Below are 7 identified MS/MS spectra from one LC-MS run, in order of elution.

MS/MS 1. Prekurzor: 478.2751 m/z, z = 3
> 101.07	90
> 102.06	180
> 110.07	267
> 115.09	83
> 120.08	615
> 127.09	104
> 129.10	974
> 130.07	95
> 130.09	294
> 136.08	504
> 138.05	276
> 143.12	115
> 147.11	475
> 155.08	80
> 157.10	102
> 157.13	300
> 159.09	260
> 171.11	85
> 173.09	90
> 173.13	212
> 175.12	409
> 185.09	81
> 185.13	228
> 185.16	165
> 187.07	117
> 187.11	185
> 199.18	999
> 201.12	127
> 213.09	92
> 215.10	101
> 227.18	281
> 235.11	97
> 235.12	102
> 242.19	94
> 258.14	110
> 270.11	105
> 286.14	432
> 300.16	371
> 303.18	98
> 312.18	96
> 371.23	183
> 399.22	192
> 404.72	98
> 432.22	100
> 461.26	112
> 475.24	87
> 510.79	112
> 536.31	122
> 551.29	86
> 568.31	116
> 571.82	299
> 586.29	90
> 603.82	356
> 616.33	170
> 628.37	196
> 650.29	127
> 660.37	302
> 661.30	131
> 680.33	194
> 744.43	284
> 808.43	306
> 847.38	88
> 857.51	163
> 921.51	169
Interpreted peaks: 147.11 y1+ +K | 551.29 y5+ | 680.33 y6+ +E | 808.43 y7+ +K | 404.72 y7++ | 921.51 y8+ +I | 461.26 y8++ | 510.79 y9++ +V | 568.31 y10++ +D | 603.82 y11++ +A | 660.37 y12++ +L | 227.18 b2+ +IL | 129.10 y1-H2O+ | 130.09 y1-NH3+ | 616.33 y6-CH4SO+ | 744.43 y7-CH4SO+ | 857.51 y8-CH4SO+ | 536.31 y10-CH4SO++ | 571.82 y11-CH4SO++ | 628.37 y12-CH4SO++ | 199.18 a2+ | 286.14 int(ADV) | 300.16 int(LAD) | 371.23 int(IKE) | 399.22 int(LADV) | 102.06 immonium E
Candidate: ILADVIKETM(+15.99)GVK, probability 99%

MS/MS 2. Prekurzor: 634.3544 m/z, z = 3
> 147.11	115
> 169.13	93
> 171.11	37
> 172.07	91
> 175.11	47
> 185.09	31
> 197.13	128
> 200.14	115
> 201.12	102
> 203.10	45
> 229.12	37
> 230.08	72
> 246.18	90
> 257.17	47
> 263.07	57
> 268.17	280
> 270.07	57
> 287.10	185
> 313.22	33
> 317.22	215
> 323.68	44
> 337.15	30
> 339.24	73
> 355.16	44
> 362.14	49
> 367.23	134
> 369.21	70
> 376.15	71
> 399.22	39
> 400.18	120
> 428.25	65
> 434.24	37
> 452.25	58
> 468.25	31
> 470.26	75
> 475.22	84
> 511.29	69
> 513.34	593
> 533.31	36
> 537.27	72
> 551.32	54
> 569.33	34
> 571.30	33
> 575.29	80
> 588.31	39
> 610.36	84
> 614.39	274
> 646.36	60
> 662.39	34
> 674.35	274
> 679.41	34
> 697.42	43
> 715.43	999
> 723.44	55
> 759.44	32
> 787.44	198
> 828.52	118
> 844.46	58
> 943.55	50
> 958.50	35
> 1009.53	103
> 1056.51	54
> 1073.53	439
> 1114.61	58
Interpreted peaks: 147.11 y1+ +K | 246.18 y2+ +V | 317.22 y3+ +A | 513.34 y5+ +PV | 257.17 y5++ | 614.39 y6+ +T | 715.43 y7+ +T | 828.52 y8+ +I | 943.55 y9+ +D | 1114.61 y11+ +GN | 200.14 b2+ +AK | 313.22 b3+ +L | 428.25 b4+ +D | 575.29 b5+ +M(+15.99) | 674.35 b6+ +V | 787.44 b7+ +L | 844.46 b8+ +G | 958.50 b9+ +N | 1073.53 b10+ +D | 537.27 b10++ | 697.42 y7-H2O+ | 511.29 b5-CH4SO+ | 610.36 b6-CH4SO+ | 723.44 b7-CH4SO+ | 1009.53 b10-CH4SO+ | 1056.51 b10-NH3+ | 646.36 a6+ | 759.44 a7+ | 169.13 int(PV-CO) | 171.11 int(LG) | 172.07 int(GN) | 175.11 int(TT-CO) | 185.09 int(TT-H2O) | 197.13 int(PV) | 201.12 int(LD-CO) | 203.10 int(TT) | 229.12 int(LD) | 230.08 int(ND) | 263.07 int(DM(+15.99)) | 268.17 int(PVA) | 287.10 int(GND) | 362.14 int(DM(+15.99)V) | 367.23 int(PVAV) | 369.21 int(TPVA) | 376.15 int(LDM(+15.99)) | 399.22 int(TTPV) | 400.18 int(LGND) | 475.22 int(LDM(+15.99)V)
Candidate: AKLDM(+15.99)VLGNDITTPVAVK, probability 99%

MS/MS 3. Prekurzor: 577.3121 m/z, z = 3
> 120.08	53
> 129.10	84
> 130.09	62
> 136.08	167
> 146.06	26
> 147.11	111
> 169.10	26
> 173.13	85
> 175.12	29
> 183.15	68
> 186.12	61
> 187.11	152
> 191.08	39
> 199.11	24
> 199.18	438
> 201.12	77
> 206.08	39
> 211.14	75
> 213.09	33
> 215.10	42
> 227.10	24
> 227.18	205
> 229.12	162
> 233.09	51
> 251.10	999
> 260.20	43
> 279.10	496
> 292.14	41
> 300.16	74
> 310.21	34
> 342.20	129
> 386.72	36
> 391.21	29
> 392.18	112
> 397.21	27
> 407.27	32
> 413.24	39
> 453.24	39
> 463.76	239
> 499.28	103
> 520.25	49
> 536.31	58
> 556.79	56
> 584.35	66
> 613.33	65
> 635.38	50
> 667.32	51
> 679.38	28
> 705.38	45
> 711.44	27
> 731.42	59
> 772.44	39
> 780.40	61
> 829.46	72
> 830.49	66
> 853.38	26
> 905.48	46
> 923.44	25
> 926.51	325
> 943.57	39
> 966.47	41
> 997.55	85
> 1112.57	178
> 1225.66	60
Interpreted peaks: 147.11 y1+ +K | 260.20 y2+ +L | 407.27 y3+ +F | 536.31 y4+ +E | 635.38 y5+ +V | 772.44 y6+ +H | 386.72 y6++ | 829.46 y7+ +G | 926.51 y8+ +P | 463.76 y8++ | 997.55 y9+ +A | 499.28 y9++ | 1112.57 y10+ +D | 556.79 y10++ | 1225.66 y11+ +I | 613.33 y11++ | 279.10 b2+ +DY | 392.18 b3+ +I | 129.10 y1-H2O+ | 130.09 y1-NH3+ | 251.10 a2+ | 169.10 int(AP) | 199.18 int(II-CO) | 201.12 int(ID-CO) | 227.18 int(II) | 229.12 int(ID) | 292.14 int(PGH) | 300.16 int(IDA) | 342.20 int(IID) | 391.21 int(PGHV) | 397.21 int(IDAP) | 413.24 int(IIDA) | 520.25 int(PGHVE) | 667.32 int(PGHVEF) | 120.08 immonium F | 136.08 immonium Y
Candidate: DYIIIDAPGHVEFLK, probability 99%

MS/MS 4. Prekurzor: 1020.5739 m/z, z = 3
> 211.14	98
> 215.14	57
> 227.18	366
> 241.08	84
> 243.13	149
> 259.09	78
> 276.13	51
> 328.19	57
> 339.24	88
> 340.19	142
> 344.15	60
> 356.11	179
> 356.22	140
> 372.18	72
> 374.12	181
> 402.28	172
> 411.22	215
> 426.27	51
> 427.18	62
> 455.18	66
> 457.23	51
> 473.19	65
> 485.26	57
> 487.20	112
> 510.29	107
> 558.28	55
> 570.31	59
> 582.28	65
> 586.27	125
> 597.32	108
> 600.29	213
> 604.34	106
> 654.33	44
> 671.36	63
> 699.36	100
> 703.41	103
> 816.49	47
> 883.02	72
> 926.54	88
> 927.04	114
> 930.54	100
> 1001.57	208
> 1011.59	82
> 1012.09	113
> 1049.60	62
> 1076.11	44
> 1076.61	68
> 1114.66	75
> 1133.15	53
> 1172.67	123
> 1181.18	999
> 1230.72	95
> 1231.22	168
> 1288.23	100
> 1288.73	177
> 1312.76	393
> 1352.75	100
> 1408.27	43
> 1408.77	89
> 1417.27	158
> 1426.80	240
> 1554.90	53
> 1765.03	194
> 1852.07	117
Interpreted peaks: 402.28 y3+ +VKR | 604.34 y5+ +SD | 703.41 y6+ +V | 816.49 y7+ +L | 930.54 y8+ +N | 1001.57 y9+ +A | 1114.66 y10+ +I | 1312.76 y12+ +PT | 1426.80 y13+ +N | 1554.90 y14+ +K | 1765.03 y16+ +PL | 883.02 y16++ | 1852.07 y17+ +S | 926.54 y17++ | 1011.59 y19++ +AV | 1076.11 y20++ +E | 1181.18 y22++ +PL | 1230.72 y23++ +V | 1288.23 y24++ +D | 1352.75 y25++ +E | 1417.27 y26++ +E | 227.18 b2+ +LL | 356.22 b3+ +E | 485.26 b4+ +E | 600.29 b5+ +D | 699.36 b6+ +V | 1172.67 y22-NH3++ | 1408.27 y26-H2O++ | 582.28 b5-H2O+ | 671.36 a6+ | 211.14 int(PL) | 215.14 int(TI) | 241.08 int(EE-H2O) | 243.13 int(LE) | 259.09 int(EE) | 339.24 int(PLK) | 340.19 int(PLE) | 344.15 int(EDV) | 356.11 int(EED-H2O) | 372.18 int(LEE) | 374.12 int(EED) | 411.22 int(PLEA) | 426.27 int(SPLK) | 473.19 int(EEDV) | 487.20 int(LEED) | 510.29 int(PLEAV) | 597.32 int(PLEAVS) | 927.04 y17++ M+1 | 1012.09 y19++ M+1 | 1076.61 y20++ M+1 | 1231.22 y23++ M+1 | 1288.73 y24++ M+1 | 1408.77 y26-H2O++ M+1
Candidate: LLEEDVPLEAVSPLKNPTIANLVSDVKR, probability 99%

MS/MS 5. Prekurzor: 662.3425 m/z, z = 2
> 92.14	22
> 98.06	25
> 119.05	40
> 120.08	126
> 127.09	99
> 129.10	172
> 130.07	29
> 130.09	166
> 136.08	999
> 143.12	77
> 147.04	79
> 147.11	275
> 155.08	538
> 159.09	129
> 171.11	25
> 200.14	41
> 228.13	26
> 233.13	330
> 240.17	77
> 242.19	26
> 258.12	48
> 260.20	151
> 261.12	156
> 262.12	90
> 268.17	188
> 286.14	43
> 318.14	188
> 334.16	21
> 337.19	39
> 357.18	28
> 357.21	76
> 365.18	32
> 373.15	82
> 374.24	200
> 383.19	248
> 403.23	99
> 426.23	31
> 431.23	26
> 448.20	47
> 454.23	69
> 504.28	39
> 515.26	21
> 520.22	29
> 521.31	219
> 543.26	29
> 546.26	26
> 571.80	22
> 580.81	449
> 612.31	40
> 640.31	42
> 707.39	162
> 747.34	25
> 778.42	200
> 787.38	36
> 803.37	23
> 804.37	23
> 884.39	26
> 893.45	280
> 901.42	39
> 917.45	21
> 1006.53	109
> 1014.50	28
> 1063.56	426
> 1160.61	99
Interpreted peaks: 147.11 y1+ +K | 260.20 y2+ +L | 374.24 y3+ +N | 521.31 y4+ +F | 707.39 y5+ +W | 778.42 y6+ +A | 893.45 y7+ +D | 1006.53 y8+ +L | 1063.56 y9+ +G | 1160.61 y10+ +P | 580.81 y10++ | 261.12 b2+ +YP | 318.14 b3+ +G | 431.23 b4+ +L | 546.26 b5+ +D | 803.37 b7+ +AW | 129.10 y1-H2O+ | 130.09 y1-NH3+ | 242.19 y2-H2O+ | 357.21 y3-NH3+ | 504.28 y4-NH3+ | 571.80 y10-H2O++ | 233.13 a2+ | 403.23 a4+ | 127.09 int(PG-CO) | 143.12 int(GL-CO) | 155.08 int(PG) | 171.11 int(GL) | 200.14 int(NL-CO) | 228.13 int(NL) | 258.12 int(AW) | 262.12 int(FN) | 268.17 int(PGL) | 286.14 int(GLD) | 334.16 int(WF) | 357.18 int(GLDA) | 373.15 int(DAW) | 383.19 int(PGLD) | 448.20 int(WFN) | 454.23 int(PGLDA) | 520.22 int(DAWF) | 640.31 int(PGLDAW) | 120.08 immonium F | 136.08 immonium Y | 159.09 immonium W
Candidate: YPGLDAWFNLK, probability 99%

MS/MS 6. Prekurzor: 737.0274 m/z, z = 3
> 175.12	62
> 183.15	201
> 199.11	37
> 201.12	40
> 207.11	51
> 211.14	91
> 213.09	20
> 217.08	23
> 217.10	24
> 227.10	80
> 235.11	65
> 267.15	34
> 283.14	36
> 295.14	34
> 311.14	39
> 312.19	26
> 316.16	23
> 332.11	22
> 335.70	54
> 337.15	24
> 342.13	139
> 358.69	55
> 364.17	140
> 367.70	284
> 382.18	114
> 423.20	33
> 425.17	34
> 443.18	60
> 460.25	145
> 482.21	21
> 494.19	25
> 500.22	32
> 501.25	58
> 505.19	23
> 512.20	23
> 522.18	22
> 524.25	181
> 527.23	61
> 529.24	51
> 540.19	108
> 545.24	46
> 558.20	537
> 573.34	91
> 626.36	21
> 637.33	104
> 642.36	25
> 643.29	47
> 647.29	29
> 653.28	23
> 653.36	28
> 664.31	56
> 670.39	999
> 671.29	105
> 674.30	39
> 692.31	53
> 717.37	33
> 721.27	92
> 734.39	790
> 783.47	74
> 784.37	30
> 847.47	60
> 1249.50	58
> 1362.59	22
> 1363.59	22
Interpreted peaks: 175.12 y1+ +R | 423.20 y3+ +TM(+15.99) | 524.25 y4+ +T | 637.33 y5+ +L | 734.39 y6+ +P | 367.70 y6++ | 847.47 y7+ +I | 235.11 b2+ +FS | 382.18 b3+ +F | 529.24 b4+ +F | 692.31 b5+ +Y | 1249.50 b10+ | 1362.59 b11+ +I | 460.25 y4-CH4SO+ | 573.34 y5-CH4SO+ | 670.39 y6-CH4SO+ | 335.70 y6-CH4SO++ | 358.69 y6-H2O++ | 783.47 y7-CH4SO+ | 217.10 b2-H2O+ | 364.17 b3-H2O+ | 674.30 b5-H2O+ | 207.11 a2+ | 501.25 a4+ | 664.31 a5+ | 312.19 int(PLT) | 332.11 int(DTD) | 342.13 int(PED) | 443.18 int(PEDT) | 505.19 int(YPED) | 545.24 int(SFFY) | 558.20 int(PEDTD) | 671.29 int(PEDTDI) | 1363.59 b11+ M+1
Candidate: FSFFYPEDTDIIPLTTM(+15.99)R, probability 99%

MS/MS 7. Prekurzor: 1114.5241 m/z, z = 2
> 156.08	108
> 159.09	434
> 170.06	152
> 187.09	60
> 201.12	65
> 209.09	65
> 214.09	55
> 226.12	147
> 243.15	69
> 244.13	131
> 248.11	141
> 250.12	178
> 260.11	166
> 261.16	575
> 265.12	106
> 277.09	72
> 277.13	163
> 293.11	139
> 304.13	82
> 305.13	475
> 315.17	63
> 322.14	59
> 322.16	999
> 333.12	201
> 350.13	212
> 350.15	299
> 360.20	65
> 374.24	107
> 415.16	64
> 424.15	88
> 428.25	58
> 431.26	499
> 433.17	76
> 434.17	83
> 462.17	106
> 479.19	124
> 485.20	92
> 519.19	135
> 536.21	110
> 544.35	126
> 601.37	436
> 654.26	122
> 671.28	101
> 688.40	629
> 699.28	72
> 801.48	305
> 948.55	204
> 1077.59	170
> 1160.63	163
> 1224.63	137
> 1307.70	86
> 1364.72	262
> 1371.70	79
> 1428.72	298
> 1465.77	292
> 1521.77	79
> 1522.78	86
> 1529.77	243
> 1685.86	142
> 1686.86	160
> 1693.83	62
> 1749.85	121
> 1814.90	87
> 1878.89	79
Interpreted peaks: 261.16 y2+ +NK | 374.24 y3+ +I | 431.26 y4+ +G | 544.35 y5+ +L | 601.37 y6+ +G | 688.40 y7+ +S | 801.48 y8+ +L | 948.55 y9+ +F | 1077.59 y10+ +E | 1224.63 y11+ +M(+15.99) | 1371.70 y12+ +F | 1428.72 y13+ +G | 1529.77 y14+ +T | 1749.85 y16+ +GY | 1878.89 y17+ +E | 350.15 b2+ +WY | 479.19 b3+ +E | 536.21 b4+ +G | 699.28 b5+ +Y | 243.15 y2-H2O+ | 244.13 y2-NH3+ | 1160.63 y11-CH4SO+ | 1307.70 y12-CH4SO+ | 1364.72 y13-CH4SO+ | 1465.77 y14-CH4SO+ | 1685.86 y16-CH4SO+ | 1814.90 y17-CH4SO+ | 322.16 a2+ | 671.28 a5+ | 201.12 int(LS) | 265.12 int(YT) | 277.09 int(M(+15.99)E) | 293.11 int(YE) | 304.13 int(GYT-H2O) | 315.17 int(SGLG) | 322.14 int(GYT) | 350.13 int(YEG) | 424.15 int(FM(+15.99)E) | 159.09 immonium W | 1686.86 y16-CH4SO+ M+1
Candidate: WYEGYTGFM(+15.99)EFLSGLGINK, probability 99%

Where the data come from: The enzyme used for digestion was trypsin. Acquisition details: instrument Q Exactive, fragmentation HCD.